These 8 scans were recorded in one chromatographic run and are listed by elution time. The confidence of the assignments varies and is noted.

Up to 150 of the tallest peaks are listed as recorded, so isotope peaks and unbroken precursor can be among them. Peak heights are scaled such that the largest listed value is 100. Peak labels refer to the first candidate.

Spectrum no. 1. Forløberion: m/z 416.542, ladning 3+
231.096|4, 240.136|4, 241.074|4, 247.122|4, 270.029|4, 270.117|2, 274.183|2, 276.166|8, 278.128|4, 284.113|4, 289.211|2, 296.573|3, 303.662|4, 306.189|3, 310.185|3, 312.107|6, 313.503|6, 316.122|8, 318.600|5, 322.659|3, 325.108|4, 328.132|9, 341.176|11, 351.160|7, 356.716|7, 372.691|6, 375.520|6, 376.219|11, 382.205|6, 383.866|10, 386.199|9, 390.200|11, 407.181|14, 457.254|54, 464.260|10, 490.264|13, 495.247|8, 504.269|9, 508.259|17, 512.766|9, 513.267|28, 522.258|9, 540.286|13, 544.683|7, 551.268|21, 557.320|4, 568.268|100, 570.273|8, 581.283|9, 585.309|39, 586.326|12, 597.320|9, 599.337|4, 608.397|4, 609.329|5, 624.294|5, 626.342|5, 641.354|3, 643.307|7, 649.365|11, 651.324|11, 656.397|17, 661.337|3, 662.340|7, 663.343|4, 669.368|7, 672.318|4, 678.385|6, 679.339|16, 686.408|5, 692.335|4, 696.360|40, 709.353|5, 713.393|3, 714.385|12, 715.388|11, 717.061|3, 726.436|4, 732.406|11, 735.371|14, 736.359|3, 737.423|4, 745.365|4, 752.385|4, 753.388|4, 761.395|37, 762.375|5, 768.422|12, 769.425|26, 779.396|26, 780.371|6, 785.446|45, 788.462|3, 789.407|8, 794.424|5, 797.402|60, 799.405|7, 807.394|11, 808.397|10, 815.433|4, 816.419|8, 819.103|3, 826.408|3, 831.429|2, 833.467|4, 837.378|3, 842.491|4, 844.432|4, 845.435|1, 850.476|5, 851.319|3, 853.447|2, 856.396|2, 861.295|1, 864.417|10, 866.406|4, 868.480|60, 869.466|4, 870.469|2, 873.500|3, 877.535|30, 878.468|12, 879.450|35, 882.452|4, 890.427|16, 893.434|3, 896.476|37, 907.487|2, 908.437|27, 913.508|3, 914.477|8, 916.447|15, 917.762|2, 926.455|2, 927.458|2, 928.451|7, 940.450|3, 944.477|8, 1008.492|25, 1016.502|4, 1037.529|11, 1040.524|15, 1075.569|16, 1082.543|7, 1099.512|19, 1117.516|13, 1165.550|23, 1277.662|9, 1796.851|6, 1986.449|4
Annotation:
779.396  y9+
1008.492  y11+
240.136  b3+
341.176  b4+
540.286  b6+
907.487  b10+
762.375  y9-NH3+
522.258  b6-H2O+
890.427  b10-NH3+
879.450  a10+
Top candidate: PAATQAAPQAPPAG [toss-up, 40%]; else APAAAPTAEAPPPS [long shot, 10%]
The evidence is split between these peptides.
Observed mass: 1246.604 Da

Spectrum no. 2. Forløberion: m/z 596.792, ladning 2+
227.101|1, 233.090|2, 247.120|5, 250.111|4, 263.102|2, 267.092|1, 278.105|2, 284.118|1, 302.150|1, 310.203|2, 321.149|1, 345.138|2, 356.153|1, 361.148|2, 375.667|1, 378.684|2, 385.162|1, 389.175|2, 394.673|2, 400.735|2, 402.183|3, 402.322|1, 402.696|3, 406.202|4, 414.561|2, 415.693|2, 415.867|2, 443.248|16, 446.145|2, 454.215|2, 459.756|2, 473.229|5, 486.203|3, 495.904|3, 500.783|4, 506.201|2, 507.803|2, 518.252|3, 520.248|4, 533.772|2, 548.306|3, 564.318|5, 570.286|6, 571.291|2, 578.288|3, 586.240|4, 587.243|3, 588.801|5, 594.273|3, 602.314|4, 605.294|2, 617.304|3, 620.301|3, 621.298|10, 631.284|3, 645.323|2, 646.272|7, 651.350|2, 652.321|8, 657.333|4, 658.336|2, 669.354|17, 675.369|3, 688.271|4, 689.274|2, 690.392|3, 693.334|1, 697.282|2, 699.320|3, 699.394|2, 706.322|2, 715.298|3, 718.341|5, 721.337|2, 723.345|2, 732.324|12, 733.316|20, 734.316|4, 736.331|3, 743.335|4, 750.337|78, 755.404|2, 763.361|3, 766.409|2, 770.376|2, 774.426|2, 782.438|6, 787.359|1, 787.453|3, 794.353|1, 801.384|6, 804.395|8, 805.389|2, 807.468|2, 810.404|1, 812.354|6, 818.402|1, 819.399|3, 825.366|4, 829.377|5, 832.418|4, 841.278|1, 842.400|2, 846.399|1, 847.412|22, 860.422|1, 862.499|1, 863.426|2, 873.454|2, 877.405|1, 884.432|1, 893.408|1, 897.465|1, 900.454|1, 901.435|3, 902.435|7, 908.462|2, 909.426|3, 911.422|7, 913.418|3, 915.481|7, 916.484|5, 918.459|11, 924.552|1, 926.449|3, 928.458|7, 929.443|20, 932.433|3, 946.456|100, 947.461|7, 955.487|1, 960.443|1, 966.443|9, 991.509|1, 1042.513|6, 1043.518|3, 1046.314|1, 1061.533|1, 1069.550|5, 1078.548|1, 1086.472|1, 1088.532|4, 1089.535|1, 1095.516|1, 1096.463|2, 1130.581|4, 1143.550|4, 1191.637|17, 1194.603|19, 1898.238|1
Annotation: no ion series assigned
Top candidate: none found
Observed mass: 1191.569 Da

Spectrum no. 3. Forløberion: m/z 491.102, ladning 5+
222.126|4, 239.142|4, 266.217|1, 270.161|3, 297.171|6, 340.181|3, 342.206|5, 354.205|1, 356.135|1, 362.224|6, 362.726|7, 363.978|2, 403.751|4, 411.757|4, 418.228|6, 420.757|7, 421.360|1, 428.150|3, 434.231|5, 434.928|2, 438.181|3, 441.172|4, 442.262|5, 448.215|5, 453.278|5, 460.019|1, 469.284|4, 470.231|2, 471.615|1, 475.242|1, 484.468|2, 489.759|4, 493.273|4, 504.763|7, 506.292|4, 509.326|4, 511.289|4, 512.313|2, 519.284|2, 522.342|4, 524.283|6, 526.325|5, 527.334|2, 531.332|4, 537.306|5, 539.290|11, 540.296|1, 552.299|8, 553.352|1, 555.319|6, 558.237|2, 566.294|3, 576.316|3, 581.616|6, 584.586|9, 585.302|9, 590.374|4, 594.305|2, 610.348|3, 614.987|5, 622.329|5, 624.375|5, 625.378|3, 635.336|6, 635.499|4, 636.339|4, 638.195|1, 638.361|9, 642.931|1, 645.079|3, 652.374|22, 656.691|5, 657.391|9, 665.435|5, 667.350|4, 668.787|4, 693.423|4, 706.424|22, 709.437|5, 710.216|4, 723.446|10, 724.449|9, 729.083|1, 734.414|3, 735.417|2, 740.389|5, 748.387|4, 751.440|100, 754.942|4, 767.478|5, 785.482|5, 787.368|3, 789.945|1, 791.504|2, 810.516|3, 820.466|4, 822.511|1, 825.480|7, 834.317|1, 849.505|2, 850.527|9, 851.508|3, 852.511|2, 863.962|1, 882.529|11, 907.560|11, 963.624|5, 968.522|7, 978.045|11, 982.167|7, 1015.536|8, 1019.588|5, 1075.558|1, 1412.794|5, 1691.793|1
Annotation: no ion series assigned
Top candidate: none found
Observed mass: 2450.474 Da
Several fragments fit a peptide of similar m/z: VPQKANLVL [z=2] - b4+ 453.278, b6+ 638.361, b7+ 751.440, y7+ 785.482, y8+ 882.529

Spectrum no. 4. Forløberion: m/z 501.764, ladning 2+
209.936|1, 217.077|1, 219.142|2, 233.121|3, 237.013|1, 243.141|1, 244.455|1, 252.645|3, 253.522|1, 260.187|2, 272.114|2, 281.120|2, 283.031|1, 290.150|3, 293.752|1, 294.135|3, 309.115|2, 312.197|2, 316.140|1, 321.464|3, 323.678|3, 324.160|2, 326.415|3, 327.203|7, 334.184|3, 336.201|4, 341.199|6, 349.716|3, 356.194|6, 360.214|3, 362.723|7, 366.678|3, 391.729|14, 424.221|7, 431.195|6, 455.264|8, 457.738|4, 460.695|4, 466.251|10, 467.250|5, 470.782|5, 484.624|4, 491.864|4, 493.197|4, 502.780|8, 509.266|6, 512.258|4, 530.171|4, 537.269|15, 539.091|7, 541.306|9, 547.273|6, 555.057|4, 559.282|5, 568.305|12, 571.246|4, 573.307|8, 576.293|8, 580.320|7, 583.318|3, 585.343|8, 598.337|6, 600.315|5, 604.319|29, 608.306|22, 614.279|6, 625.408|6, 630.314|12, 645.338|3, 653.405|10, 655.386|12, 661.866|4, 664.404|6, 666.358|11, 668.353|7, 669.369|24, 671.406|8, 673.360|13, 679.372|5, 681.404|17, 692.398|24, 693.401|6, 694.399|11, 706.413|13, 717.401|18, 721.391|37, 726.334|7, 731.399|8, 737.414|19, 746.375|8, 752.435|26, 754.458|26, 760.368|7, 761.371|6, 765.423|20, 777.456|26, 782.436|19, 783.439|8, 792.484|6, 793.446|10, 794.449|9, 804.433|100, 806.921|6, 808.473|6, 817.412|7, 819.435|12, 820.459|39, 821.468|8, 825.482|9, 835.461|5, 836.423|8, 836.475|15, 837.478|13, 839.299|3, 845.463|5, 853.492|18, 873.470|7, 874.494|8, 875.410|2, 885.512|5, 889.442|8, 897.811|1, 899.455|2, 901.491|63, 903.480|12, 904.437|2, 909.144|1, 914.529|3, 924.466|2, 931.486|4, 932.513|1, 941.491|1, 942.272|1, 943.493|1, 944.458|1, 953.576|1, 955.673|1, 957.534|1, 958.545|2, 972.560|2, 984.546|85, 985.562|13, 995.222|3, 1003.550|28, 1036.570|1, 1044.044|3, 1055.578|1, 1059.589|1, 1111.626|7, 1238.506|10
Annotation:
334.184  y3+
604.319  y5+
717.401  y6+
804.433  y7+
901.491  y8+
669.369  b6+
782.436  b7+
391.729  b7++
853.492  b8+
431.195  y4-NH3+
765.423  b7-NH3+
835.461  b8-H2O+
836.475  b8-NH3+
754.458  a7+
825.482  a8+
455.264  internal RNLA
681.404  internal PSIRNL
783.439  b7+ iso1
837.478  b8-NH3+ iso1
Top candidate: TPSIRNLAM [very likely, 90%]
Molecular formula: C42H75N13O13S; Taxon: Homo sapiens; Observed mass: 1001.513 Da

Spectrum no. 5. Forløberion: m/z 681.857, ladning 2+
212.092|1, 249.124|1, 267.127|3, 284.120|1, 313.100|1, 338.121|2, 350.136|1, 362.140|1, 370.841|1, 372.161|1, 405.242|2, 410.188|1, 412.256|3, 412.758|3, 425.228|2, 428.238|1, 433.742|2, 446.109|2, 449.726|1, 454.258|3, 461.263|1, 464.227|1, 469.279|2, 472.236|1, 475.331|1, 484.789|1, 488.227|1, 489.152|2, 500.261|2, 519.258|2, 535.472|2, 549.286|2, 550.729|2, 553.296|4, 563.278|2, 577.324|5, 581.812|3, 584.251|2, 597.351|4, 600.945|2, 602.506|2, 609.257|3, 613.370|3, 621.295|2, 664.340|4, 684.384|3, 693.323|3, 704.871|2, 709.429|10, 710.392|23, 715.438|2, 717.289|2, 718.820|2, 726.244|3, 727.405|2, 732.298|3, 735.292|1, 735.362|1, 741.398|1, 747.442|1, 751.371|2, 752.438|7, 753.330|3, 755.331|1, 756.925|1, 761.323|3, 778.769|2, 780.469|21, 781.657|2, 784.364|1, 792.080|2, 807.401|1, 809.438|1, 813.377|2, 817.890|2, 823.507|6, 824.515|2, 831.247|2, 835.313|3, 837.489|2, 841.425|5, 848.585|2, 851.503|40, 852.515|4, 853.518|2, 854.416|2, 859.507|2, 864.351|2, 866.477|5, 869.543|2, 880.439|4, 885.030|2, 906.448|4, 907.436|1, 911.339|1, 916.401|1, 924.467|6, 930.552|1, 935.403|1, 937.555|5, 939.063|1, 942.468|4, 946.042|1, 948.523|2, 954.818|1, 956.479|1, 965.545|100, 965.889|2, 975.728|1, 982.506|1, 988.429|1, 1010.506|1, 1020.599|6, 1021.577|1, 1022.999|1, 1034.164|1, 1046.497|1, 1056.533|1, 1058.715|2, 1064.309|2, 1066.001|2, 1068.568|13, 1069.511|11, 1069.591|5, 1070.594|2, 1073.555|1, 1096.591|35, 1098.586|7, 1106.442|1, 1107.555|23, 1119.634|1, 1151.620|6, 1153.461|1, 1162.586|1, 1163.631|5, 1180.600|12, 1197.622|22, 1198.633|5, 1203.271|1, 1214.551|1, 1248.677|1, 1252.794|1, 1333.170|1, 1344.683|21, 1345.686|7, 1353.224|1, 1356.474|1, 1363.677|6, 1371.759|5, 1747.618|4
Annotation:
267.127  y2+
854.416  y8+
1010.506  y9+
1107.555  y10+
709.429  b7+
780.469  b8+
851.503  b9+
965.545  b10+
1096.591  b11+
1197.622  b12+
249.124  y2-H2O+
948.523  b10-NH3+
1180.600  b12-NH3+
823.507  a9+
937.555  a10+
824.515  a9+ iso1
852.515  b9+ iso1
853.518  b9+ iso2
1198.633  b12+ iso1
Top candidate: VGVPRSIAANMTF [very likely, 95%]
Molecular formula: C60H99N17O17S; Taxon: Homo sapiens; Observed mass: 1361.699 Da

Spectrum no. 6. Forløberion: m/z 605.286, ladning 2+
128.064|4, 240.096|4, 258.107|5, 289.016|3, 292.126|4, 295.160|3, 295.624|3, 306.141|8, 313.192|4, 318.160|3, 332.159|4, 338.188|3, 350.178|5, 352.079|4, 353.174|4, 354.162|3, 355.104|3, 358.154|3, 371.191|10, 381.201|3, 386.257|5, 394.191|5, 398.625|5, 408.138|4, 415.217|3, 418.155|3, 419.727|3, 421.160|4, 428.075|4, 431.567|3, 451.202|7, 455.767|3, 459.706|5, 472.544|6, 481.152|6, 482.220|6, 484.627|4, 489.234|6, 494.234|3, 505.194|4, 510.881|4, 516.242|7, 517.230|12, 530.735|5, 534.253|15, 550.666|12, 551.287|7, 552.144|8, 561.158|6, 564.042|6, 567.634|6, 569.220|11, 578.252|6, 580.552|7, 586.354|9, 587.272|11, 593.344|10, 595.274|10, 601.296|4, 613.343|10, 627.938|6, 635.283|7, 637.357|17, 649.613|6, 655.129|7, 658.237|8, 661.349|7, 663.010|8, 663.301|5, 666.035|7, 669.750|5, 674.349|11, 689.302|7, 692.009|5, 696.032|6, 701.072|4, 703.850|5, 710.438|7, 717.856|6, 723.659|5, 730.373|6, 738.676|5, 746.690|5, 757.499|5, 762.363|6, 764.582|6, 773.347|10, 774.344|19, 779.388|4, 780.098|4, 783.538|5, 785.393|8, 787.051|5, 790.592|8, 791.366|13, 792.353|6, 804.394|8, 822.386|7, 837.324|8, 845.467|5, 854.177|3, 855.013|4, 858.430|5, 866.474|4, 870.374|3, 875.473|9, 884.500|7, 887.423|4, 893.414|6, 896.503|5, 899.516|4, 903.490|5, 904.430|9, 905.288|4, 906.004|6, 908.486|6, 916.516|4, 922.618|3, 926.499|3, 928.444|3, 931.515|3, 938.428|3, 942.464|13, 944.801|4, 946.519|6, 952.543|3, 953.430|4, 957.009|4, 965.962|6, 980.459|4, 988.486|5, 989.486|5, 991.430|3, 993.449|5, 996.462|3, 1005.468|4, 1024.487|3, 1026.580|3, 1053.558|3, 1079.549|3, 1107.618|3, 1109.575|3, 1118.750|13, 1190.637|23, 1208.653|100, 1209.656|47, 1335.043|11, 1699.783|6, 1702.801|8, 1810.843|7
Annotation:
306.141  y2+
258.107  b2+
371.191  b3+
534.253  b4+
791.366  b6+
904.430  b7+
1005.468  b8+
240.096  b2-H2O+
353.174  b3-H2O+
354.162  b3-NH3+
516.242  b4-H2O+
517.230  b4-NH3+
773.347  b6-H2O+
774.344  b6-NH3+
887.423  b7-NH3+
Top candidate: QEIYQELTW [very likely, 90%]
Molecular formula: C56H80N12O18; Taxon: Homo sapiens; Observed mass: 1208.557 Da

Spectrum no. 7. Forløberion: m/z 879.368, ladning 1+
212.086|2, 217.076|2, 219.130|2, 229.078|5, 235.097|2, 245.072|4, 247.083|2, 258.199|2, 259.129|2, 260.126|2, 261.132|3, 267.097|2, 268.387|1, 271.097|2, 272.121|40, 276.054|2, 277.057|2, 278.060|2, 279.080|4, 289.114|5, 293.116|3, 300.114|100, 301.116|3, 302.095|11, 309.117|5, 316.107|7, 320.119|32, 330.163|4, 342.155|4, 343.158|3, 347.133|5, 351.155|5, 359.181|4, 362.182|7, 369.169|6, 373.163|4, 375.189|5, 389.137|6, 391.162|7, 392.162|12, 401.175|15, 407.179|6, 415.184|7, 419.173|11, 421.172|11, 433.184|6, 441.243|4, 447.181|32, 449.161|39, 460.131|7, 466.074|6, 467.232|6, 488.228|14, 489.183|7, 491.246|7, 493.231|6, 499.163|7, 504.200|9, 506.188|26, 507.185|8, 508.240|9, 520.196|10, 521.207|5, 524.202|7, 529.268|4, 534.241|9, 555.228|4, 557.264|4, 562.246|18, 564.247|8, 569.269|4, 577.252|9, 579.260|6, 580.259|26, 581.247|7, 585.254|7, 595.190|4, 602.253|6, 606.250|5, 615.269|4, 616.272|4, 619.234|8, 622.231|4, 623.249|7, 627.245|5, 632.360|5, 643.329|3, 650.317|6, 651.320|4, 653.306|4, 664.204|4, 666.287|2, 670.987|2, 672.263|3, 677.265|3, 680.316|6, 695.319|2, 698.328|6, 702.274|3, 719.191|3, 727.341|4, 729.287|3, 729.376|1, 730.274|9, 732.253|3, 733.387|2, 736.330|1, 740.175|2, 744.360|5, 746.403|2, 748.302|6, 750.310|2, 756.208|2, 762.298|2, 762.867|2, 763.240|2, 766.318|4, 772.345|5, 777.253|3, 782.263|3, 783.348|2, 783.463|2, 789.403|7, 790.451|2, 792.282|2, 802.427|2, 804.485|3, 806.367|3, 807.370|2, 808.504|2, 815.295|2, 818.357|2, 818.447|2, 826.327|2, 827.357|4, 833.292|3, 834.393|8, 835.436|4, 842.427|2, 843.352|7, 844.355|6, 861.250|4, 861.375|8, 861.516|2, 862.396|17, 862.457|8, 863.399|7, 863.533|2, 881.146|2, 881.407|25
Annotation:
261.132  y2+
433.184  y4+
580.259  y5+
766.318  y7+
229.078  b2+
300.114  b3+
447.181  b4+
504.200  b5+
619.234  b6+
415.184  y4-H2O+
562.246  y5-H2O+
748.302  y7-H2O+
730.274  b7-H2O+
272.121  a3+
861.375  precursor-H2O+
302.095  internal GDE
320.119  internal FGD
391.162  internal DAFG
449.161  internal FGDE
301.116  b3+ iso1
Top candidate: (ac)-ADAFGDEL [very likely, 95%]
Molecular formula: C38H54N8O16; Taxon: Homo sapiens; Observed mass: 878.361 Da

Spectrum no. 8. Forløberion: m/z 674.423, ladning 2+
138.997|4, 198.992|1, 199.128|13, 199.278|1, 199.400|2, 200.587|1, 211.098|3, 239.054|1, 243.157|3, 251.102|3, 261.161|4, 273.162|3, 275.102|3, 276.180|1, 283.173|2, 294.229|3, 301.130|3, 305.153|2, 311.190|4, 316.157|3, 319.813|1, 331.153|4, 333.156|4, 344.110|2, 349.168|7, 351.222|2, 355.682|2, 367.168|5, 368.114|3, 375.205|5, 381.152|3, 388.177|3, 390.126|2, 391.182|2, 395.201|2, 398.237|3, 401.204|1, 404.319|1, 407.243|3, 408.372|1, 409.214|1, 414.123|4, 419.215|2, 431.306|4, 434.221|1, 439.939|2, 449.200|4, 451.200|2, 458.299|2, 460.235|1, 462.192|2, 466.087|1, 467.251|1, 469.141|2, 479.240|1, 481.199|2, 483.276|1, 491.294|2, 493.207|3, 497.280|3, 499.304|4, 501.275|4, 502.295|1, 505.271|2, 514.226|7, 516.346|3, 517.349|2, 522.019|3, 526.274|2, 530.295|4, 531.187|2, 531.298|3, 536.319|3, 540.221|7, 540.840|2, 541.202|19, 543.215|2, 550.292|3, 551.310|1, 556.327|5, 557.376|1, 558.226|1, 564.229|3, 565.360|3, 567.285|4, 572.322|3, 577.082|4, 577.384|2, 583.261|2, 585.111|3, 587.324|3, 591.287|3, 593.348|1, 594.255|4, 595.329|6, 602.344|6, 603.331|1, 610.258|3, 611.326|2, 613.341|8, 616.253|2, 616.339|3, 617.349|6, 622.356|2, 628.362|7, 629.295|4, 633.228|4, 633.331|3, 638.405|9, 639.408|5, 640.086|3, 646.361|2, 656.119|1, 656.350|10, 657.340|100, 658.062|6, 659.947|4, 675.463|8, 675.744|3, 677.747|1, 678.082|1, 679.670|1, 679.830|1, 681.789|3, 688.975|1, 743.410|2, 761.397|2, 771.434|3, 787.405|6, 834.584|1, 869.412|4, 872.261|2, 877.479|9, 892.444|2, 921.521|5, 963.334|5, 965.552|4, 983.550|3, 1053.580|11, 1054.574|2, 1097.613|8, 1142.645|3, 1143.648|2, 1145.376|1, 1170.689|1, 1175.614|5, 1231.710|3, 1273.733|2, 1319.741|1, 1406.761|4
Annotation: no ion series assigned
Top candidate: no confident match
Observed mass: 1346.831 Da

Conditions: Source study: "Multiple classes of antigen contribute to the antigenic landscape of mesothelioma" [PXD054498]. This sample is of Homo sapiens origin. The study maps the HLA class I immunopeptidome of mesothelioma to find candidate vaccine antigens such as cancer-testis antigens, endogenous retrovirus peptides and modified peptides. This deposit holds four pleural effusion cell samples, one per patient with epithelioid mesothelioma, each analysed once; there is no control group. Recorded for this sample: material: pleural effusion cells; clinical group: epithelioid malignant pleural mesothelioma; extract: HLA class I peptides (W6/32 immunoprecipitation). The workflow contained no protease digestion step. Data were collected on Bruker Daltonics timsTOF series.